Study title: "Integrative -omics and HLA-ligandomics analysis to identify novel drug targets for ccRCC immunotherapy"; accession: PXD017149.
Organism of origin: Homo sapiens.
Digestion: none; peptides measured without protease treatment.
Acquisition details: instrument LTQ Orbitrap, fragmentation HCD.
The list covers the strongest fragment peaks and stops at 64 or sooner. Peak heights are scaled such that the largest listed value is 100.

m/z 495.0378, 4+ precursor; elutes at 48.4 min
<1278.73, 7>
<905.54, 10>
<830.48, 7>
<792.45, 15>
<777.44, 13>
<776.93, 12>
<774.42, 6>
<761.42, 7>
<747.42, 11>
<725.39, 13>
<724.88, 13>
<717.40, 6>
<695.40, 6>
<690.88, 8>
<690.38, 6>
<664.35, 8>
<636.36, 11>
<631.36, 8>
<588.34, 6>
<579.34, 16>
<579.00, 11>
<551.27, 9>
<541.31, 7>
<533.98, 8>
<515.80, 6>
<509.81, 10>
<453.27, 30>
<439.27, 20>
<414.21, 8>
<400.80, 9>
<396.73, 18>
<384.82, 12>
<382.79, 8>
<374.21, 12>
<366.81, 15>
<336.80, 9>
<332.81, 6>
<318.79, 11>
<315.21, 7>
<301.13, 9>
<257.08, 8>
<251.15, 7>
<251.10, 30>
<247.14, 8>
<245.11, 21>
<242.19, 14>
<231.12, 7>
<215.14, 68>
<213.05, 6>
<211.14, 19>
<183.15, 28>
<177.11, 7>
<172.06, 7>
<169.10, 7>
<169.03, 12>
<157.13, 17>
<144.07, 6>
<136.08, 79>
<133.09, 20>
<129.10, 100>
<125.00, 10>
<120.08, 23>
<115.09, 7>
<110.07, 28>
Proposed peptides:
- LKHYLHIIENKPLYPV 99%
Mods: none
Elemental formula: C96H149N23O22
Error: -1.3 ppm
Share of listed intensity explained: 35%
Protein match: Phenylalanine--tRNA ligase beta subunit (FARSB, Q9NSD9)
Location: 207-222
Taxon: Homo sapiens
Order taken from the database: L1-K2, H3-H6, P12-L13, P15-V16
Assignments: 110.07 [Imm-H], 136.08 [Imm-Y], 215.14 [y2], 242.19 [b2], 374.21 [int PLY], 396.73 [b6^2], 414.21 [int HYL], 453.27 [b7^2], 509.81 [b8^2], 533.98 [b13^3], 551.27 [int HYLH], 588.34 [y5], 631.36 [b10^2], 695.40 [b11^2], 792.45 [b6], 830.48 [y7], 905.54 [b7]